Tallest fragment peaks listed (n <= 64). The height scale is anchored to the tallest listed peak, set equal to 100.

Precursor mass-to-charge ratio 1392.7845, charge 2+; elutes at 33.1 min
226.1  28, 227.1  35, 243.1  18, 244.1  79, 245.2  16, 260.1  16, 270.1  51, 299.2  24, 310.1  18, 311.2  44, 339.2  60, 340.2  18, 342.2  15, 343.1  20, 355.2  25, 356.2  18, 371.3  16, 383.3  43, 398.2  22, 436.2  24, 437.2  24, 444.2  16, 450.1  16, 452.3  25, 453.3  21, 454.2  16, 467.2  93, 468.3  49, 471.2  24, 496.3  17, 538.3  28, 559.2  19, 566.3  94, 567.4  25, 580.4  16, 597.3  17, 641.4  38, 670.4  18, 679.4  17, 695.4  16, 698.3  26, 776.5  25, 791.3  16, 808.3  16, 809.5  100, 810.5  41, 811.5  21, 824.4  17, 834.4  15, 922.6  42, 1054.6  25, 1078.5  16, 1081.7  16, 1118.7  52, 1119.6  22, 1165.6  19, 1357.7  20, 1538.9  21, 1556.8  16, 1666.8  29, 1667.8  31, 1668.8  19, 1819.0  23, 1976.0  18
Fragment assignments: 244.1 -> y_2 +PK | 343.1 -> y_3 +V | 471.2 -> y_4 +Q | 641.4 -> y_6 +GL | 809.5 -> y_8 +PA | 922.6 -> y_9 +L | 1118.7 -> y_11 +PV | 270.1 -> b_3 +VGI | 383.3 -> b_4 +L | 496.3 -> b_5 +L | 1054.6 -> b_11 | 1538.9 -> b_15 | 1666.8 -> b_16 +Q | 1976.0 -> b_19 +PVL | 226.1 -> y_2-18 | 566.3 -> y_5-18 | 695.4 -> y_7-17 | 1357.7 -> y_13-17 | 1078.5 -> y_21-18^2 | 355.2 -> a_4 | 810.5 -> y_8 isotope | 1119.6 -> y_11 isotope | 1667.8 -> b_16 isotope
Hits:
- VGILLDEASGVNKNQQPVLPAGLQVPK (0.99)
Precursor error: -0.0 ppm | Backbone bonds with an ion: 12 of 26 | From protein: Exosome complex component 10 (EXOSC10, Q01780) | Residues: 124-150 | Protein's organism: Homo sapiens | Measured neutral mass: 2783.554 Da

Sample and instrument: The sample was obtained from Homo sapiens. Experimental condition: strain: HEK293A; material: cells; genotype: co-transfected NTD-RRP1B and CTD-PP1g split TurboID; treatment: biotin labeling; time: 4 h biotin labeling; extract: streptavidin affinity purification, on-bead digestion. Enzyme: trypsin. Acquisition details: instrument LTQ Orbitrap, fragmentation HCD. Fragment masses are of low resolution, good to about 0.5 m/z.